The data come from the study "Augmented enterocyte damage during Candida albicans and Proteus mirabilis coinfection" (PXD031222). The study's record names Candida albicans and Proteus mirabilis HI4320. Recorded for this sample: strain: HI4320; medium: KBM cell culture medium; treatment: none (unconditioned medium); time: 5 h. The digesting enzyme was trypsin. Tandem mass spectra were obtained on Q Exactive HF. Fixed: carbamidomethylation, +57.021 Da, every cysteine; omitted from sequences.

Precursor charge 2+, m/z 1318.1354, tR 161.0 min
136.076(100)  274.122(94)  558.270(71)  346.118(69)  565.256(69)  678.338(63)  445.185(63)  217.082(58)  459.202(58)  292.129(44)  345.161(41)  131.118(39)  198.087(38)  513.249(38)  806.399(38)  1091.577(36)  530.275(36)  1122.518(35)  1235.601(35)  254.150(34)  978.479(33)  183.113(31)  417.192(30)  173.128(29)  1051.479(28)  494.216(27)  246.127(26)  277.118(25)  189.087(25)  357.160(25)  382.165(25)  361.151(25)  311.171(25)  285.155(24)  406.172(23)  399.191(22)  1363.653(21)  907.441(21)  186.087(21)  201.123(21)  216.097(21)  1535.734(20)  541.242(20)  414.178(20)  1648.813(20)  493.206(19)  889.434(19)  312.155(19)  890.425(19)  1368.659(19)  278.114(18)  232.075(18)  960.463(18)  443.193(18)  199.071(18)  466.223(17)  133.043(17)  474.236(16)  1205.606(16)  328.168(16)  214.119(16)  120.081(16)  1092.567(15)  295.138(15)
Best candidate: LCANVPMQHAIQTALGGYQSISEF (90%)
Formula: C115H179N31O36S2
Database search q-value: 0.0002
Protein match: Glutamate-pyruvate aminotransferase AlaA (PMI1765, B4EZD3)
Annotated peaks:
120.081 immonium F
133.043 immonium C(cam)
136.076 immonium Y
246.127 a2+
274.122 b2+
277.118 y2-H2O+
278.114 int. GGY
285.155 int. ANV
311.171 int. NVP
328.168 int. VPM
345.161 b3+
346.118 int. CAN
357.160 int. PMQ
382.165 y3+
406.172 int. GGYQ
445.185 int. CANV
459.202 b4+
494.216 int. PMQH
530.275 a5+
541.242 b5-NH3+
558.270 b5+
565.256 int. PMQHA
678.338 int. PMQHAI
1051.479 b9+
1122.518 b10+
1235.601 b11+
1363.653 b12+
1535.734 b14+
1648.813 b15+